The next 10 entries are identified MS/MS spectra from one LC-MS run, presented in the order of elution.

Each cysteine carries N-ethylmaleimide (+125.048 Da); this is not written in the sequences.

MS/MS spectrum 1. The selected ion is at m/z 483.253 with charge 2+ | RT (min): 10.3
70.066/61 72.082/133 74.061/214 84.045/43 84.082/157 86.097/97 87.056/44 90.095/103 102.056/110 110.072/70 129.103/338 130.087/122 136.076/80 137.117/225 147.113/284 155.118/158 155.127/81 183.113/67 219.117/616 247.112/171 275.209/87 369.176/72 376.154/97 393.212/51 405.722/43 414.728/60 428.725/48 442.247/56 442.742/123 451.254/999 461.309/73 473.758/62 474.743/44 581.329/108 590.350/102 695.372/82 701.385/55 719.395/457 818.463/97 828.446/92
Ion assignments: 72.082 immonium V, 84.045 immonium E-H2O, 84.082 immonium K-NH3, 102.056 immonium E, 129.103 y1-H2O, 130.087 y1-NH3, 147.113 y1, 183.113 b2-CH4SO, 219.117 a2, 247.112 b2, 275.209 y2, 376.154 b3, 451.254 precursor-CH4SO²⁺, 461.309 y4, 474.743 precursor-NH3²⁺, 590.350 y5, 701.385 y6-H2O, 719.395 y6, 818.463 y7
Top hit: M[Oxidation]VEESVKK
Confidence: 0.99
Runners-up: nothing close
Explained intensity: 68%
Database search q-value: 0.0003
Species: Drosophila melanogaster

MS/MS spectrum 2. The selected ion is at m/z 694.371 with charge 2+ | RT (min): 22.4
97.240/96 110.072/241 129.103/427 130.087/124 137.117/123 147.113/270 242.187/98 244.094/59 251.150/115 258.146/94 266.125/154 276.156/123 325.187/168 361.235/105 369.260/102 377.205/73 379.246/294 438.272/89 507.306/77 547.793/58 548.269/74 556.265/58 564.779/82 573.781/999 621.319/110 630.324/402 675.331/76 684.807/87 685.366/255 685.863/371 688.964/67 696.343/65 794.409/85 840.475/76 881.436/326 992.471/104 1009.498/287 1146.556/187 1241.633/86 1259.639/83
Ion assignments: 110.072 immonium H, 129.103 y1-H2O, 130.087 y1-NH3, 147.113 y1, 242.187 b2, 251.150 internal LH, 258.146 y2-H2O, 266.125 internal HQ, 276.156 y2, 361.235 b3-H2O, 377.205 y3, 379.246 b3, 507.306 b4, 547.793 b10-H2O²⁺, 548.269 y5, 564.779 y10-H2O²⁺, 573.781 y10²⁺, 621.319 b11²⁺, 630.324 y11²⁺, 685.366 precursor-H2O²⁺, 685.863 precursor-NH3²⁺, 794.409 y7, 840.475 b7, 881.436 y8, 992.471 y9-NH3, 1009.498 y9, 1146.556 y10, 1241.633 b11, 1259.639 y11
Top hit: KLHQSVFGNTEK
Confidence: 0.99
Runners-up: nothing close
Explained intensity: 85%
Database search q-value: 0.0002
Species: Drosophila melanogaster

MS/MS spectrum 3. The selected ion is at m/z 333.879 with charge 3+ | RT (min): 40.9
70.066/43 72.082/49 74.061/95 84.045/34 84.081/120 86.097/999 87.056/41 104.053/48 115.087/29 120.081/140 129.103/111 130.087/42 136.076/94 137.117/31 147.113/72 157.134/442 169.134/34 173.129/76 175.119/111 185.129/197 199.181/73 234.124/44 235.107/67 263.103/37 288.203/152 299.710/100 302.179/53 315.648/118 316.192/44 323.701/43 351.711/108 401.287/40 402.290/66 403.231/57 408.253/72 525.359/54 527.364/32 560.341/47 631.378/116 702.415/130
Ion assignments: 74.061 y1²⁺, 84.081 immonium K-NH3, 86.097 immonium L/I, 129.103 y1-H2O, 130.087 y1-NH3, 147.113 y1, 157.134 a2, 185.129 b2, 316.192 y6²⁺, 351.711 y7²⁺, 408.253 y8²⁺, 560.341 y5, 631.378 y6, 702.415 y7
Top hit: ALIAAGKLDK
Confidence: 0.98
Runners-up: nothing close
Explained intensity: 61%
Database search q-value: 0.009

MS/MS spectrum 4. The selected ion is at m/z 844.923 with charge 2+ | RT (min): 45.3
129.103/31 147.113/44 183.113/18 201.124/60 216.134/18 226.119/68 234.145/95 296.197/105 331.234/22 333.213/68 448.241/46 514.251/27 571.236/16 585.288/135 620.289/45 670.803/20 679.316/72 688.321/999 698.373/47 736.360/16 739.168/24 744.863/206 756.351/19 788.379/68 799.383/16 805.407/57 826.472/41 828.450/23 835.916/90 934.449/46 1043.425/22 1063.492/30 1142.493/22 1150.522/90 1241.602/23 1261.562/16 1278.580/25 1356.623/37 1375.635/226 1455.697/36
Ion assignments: 129.103 y1-H2O, 147.113 y1, 183.113 b2-H2O, 201.124 b2, 216.134 y2-H2O, 226.119 internal PQ, 234.145 y2, 296.197 b3-H2O, 333.213 y3, 448.241 y4, 571.236 internal PQSEE, 620.289 y6, 679.316 y13-H2O²⁺, 688.321 y13²⁺, 744.863 y14²⁺, 788.379 y15²⁺, 805.407 y8, 835.916 precursor-H2O²⁺, 934.449 y9, 1063.492 y10, 1150.522 y11, 1241.602 b12, 1261.562 y12-NH3, 1278.580 y12, 1356.623 b13, 1375.635 y13, 1455.697 b14
Top hit: ISLPQSEEGKGDDVSK
Confidence: 0.99
Runners-up: nothing close
Explained intensity: 86%
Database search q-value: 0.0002
Species: Drosophila melanogaster

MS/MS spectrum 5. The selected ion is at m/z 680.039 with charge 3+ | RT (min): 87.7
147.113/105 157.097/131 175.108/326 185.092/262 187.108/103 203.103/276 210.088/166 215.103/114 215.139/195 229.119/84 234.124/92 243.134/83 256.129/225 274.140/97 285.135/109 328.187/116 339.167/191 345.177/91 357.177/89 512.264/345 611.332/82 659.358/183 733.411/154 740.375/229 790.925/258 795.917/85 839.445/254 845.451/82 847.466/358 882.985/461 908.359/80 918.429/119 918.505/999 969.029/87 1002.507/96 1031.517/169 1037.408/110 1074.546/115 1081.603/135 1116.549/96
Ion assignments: 147.113 y1, 175.108 a2, 185.092 b2-H2O, 203.103 b2, 215.139 internal LE-CO, 229.119 internal LD, 243.134 internal LE, 256.129 b3-H2O, 274.140 b3, 345.177 b4, 733.411 y12²⁺, 790.925 y13²⁺, 847.466 y14²⁺, 882.985 y15²⁺, 918.505 y16²⁺, 969.029 y17²⁺, 1081.603 y9
Top hit: TTAALDDRLSLEQLQHVK
Confidence: 0.90
Runners-up: nothing close
Explained intensity: 57%
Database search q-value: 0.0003
Species: Drosophila melanogaster

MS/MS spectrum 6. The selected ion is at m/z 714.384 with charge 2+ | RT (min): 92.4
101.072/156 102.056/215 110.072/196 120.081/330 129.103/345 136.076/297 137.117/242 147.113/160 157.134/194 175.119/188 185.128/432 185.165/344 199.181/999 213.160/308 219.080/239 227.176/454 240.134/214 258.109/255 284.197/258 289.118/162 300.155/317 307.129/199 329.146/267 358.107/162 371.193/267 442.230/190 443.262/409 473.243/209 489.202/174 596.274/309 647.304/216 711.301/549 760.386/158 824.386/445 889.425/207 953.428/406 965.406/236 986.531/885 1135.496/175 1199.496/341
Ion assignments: 101.072 immonium Q, 120.081 immonium F, 129.103 y1-H2O, 147.113 y1, 157.134 a2, 185.128 b2, 240.134 internal AAP, 258.109 internal ADA, 300.155 b3, 329.146 internal ADAA, 371.193 b4, 442.230 b5, 443.262 y4, 473.243 internal PDIF, 986.531 y9
Top hit: LADAAPDIFAPAQK
Confidence: 0.90
Runners-up: nothing close
Explained intensity: 38%
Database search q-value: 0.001
Species: Drosophila melanogaster

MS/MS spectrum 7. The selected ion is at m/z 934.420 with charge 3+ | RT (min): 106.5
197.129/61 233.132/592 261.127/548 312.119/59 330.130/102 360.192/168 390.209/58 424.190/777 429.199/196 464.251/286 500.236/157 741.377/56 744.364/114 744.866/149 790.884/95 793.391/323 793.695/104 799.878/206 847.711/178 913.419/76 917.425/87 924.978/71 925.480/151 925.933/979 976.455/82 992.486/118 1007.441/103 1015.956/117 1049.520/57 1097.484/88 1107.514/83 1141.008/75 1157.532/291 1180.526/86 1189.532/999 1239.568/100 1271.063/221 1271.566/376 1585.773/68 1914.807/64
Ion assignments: 197.129 b2-CH4SO, 233.132 a2, 261.127 b2, 360.192 b3-CH4SO, 424.190 b3, 464.251 y4, 847.711 y24³⁺, 976.455 y9, 1007.441 y20-NH3²⁺, 1015.956 y20²⁺, 1097.484 y21²⁺, 1141.008 y22²⁺, 1157.532 y23-CH4SO²⁺, 1180.526 y23-H2O²⁺, 1189.532 y23²⁺, 1271.063 y24²⁺, 1271.566 y24²⁺ M+1
Top hit: M[Oxidation]IYPSYGNVAGSHDGM[Oxidation]LGGGCLPYGK
Confidence: 0.90
Runners-up: nothing close
Explained intensity: 59%
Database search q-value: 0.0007
Species: Drosophila melanogaster

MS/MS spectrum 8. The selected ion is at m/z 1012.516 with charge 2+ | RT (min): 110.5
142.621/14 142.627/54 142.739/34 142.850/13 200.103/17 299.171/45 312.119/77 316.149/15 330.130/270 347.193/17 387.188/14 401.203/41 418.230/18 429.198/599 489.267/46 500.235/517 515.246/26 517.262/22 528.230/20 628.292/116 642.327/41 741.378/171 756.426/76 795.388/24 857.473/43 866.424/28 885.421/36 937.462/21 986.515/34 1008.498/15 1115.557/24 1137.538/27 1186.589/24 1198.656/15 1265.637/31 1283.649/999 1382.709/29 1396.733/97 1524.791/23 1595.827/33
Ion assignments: 200.103 internal AQ, 299.171 internal VAQ, 312.119 b3-H2O, 316.149 internal SEV, 330.130 b3, 347.193 y3, 387.188 internal SEVA, 401.203 y4-NH3, 418.230 y4, 429.198 b4, 489.267 y5, 500.235 b5, 528.230 internal PAEET, 628.292 b6, 642.327 y13²⁺, 741.378 b7, 756.426 y8, 857.473 y9, 986.515 y10, 1115.557 y11, 1186.589 y12, 1265.637 y13-H2O, 1283.649 y13, 1396.733 y14, 1524.791 y15, 1595.827 y16
Top hit: [Acetyl]-ASEVAQIPAEETPAVAAAEK
Confidence: 0.99
Runners-up: nothing close
Explained intensity: 90%
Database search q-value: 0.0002
Species: Drosophila melanogaster

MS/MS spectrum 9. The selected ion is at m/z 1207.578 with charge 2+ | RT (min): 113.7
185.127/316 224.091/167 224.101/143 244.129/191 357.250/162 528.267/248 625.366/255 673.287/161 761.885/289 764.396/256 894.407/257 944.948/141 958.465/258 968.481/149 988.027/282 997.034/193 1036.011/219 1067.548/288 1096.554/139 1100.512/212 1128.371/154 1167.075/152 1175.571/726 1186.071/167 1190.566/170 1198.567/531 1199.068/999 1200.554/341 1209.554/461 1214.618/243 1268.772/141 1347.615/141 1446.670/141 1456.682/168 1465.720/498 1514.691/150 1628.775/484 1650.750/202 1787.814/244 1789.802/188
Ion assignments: 357.250 y3, 528.267 b5, 764.396 b7, 894.407 y14²⁺, 958.465 y8, 1036.011 y17²⁺, 1175.571 precursor-CH4SO²⁺, 1190.566 y10-H2O, 1198.567 precursor-H2O²⁺, 1199.068 precursor-NH3²⁺, 1456.682 b12, 1650.750 y13, 1787.814 y14
Top hit: EVDIAVHTLCSYPEM[Oxidation]NNPIK
Confidence: 0.90
Runners-up: nothing close
Explained intensity: 42%
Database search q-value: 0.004
Species: Drosophila melanogaster

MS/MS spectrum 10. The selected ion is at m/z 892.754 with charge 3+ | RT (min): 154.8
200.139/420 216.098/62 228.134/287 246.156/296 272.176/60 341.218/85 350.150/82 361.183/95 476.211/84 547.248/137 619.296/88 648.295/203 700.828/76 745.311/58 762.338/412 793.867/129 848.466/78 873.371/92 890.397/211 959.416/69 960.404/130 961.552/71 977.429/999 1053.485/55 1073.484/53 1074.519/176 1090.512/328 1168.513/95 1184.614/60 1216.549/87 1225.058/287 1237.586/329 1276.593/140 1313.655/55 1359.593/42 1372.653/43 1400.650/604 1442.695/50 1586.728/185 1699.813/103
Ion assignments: 200.139 a2, 216.098 internal SQ, 228.134 b2, 246.156 y2, 341.218 b3, 350.150 internal YW, 361.183 y3, 476.211 y4, 547.248 y5, 619.296 b10²⁺, 648.295 y6, 700.828 b11²⁺, 745.311 y7-NH3, 762.338 y7, 793.867 b12²⁺, 873.371 y8-NH3, 890.397 y8, 959.416 y9-H2O, 960.404 y9-NH3, 977.429 y9, 1053.485 y17²⁺, 1073.484 y10-NH3, 1074.519 b9, 1090.512 y10, 1168.513 y19²⁺, 1216.549 y20-NH3²⁺, 1225.058 y20²⁺, 1237.586 b10, 1276.593 y11, 1372.653 a11, 1400.650 b11, 1586.728 b12, 1699.813 b13
Top hit: NILDDFREAYYWLSQNTADDAR
Confidence: 0.99
Runners-up: nothing close
Explained intensity: 94%
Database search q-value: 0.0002
Species: Drosophila melanogaster

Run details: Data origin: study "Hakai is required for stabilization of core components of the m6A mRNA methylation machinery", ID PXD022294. The specimen is from Drosophila melanogaster. Experimental condition: strain: S2R+; material: cells; silac mix: Hakai knockdown (heavy) vs lacZ control knockdown (light), forward. The proteins underwent trypsin digestion. Setup: Q Exactive Plus, HCD.